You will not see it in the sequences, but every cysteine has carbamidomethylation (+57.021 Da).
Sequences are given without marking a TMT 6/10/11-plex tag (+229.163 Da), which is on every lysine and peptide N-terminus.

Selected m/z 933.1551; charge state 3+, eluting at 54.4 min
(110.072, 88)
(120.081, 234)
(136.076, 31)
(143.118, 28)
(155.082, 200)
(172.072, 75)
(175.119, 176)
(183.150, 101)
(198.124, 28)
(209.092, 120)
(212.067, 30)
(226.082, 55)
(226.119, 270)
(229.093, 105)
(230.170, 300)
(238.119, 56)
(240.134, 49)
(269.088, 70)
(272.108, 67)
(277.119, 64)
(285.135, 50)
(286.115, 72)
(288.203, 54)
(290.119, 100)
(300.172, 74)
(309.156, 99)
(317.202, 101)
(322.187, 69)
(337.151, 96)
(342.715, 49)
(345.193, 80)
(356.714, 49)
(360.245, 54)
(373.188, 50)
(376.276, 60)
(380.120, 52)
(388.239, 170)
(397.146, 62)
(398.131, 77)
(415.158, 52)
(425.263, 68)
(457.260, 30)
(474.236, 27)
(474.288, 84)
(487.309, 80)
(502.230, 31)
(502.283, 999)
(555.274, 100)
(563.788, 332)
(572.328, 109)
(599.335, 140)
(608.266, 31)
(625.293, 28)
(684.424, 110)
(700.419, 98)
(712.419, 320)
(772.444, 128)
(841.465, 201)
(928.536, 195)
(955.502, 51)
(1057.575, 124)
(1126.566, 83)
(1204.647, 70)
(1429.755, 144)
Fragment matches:
175.119: y1 +R
288.203: y2 +I
425.263: y3 +H
572.328: y4 +F
772.444: y6 +TV
928.536: y8 +GV
1057.575: y9 +E
1204.647: y10 +F
1429.755: y13 +PGA
317.202: b1 +S
388.239: b2 +A
502.283: b3 +N
599.335: b4 +P
712.419: b5 +L
841.465: b6 +E
955.502: b7 +N
1126.566: b9 +NG
360.245: a2
474.288: a3
684.424: a5
155.082: internal-PG
172.072: internal-NG
226.119: internal-PGA
229.093: internal-NN
277.119: internal-FE
285.135: internal-FH
286.115: internal-NNG
373.188: internal-PGAF
415.158: internal-ENNG
502.230: internal-PGAFE
625.293: internal-PLENNG
110.072: Imm-H
120.081: Imm-F
230.170: cleaved tag
Possible peptides: {"SANPLENNGIEPGAFEGVTVFHIR": 0.99}
Formula: C122[13C]4H194N33[15N]O38
Precursor mass error: +1.3 ppm
Share of listed intensity explained: 69%
Bond coverage: 17 of 23
Protein: Asporin (Aspn, Q99MQ4)
Taxon: Mus musculus
Measured neutral mass: 2796.443 Da

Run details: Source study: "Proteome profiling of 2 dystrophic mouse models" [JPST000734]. Sample organism: Mus musculus. The sample: strain: C57BL/6 background; material: tibialis anterior muscle; health: mixed: healthy and Duchenne muscular dystrophy models; time: 16 weeks of age; multiplexed genotypes: wild type, mdx, mdx52 (3 mice each); fraction: IEF fraction 70. Proteins were cut into peptides with trypsin. Which instrument and fragmentation? Q Exactive and HCD.